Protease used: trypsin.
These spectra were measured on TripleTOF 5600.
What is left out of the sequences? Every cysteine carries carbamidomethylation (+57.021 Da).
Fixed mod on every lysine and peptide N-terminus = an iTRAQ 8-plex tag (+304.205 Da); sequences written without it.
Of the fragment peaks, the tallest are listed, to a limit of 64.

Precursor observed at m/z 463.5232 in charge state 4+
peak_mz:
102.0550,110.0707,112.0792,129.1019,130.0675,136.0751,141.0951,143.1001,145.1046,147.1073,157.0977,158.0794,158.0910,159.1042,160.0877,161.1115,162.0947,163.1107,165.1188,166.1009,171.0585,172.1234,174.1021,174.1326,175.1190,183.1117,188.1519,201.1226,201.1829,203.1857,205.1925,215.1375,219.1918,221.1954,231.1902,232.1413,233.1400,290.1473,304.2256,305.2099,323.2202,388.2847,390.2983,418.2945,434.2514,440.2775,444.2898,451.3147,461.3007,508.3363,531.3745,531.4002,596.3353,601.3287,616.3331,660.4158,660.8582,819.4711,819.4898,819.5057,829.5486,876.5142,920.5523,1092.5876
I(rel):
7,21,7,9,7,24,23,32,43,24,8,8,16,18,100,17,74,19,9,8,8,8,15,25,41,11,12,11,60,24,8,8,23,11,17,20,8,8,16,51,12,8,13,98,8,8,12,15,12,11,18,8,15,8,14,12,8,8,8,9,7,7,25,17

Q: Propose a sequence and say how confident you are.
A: IIEVGDTPKDR, probability 99%

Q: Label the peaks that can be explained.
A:
imm E	102.06
y1-17	158.09
y1	175.12
y2	290.15
intact tag	305.21
a1	390.30
b1	418.29
b2	531.37
y8^2	596.34
b3	660.42
y9^2	660.86
y4	819.51
y5	920.55
y7	1092.59